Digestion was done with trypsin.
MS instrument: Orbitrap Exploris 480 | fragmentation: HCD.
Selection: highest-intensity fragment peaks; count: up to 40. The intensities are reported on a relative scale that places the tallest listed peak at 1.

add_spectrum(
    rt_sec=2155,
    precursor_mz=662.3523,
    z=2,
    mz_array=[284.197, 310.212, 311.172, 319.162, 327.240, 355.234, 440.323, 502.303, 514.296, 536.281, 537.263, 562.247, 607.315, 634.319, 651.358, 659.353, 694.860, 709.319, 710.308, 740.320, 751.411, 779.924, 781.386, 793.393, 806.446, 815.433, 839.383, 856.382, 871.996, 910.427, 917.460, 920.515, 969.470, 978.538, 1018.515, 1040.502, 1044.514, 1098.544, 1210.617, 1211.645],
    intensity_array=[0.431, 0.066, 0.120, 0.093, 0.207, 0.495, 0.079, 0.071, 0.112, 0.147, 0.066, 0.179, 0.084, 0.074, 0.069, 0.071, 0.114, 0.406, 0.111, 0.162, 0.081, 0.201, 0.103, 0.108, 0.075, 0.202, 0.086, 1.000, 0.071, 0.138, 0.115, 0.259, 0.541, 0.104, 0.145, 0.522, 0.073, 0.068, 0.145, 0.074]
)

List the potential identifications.
LGLAIFFNEDGK
Reliability: secure, 99%

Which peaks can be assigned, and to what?
- 284.197: b3
- 319.162: y3
- 327.240: a4
- 355.234: b4
- 562.247: y5
- 709.319: y6
- 856.382: y7
- 969.470: y8
- 1040.502: y9
- 1210.617: y11

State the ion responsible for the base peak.
It is y7 at m/z 856.382: the last 7 residues (FFNEDGK), charge 1+.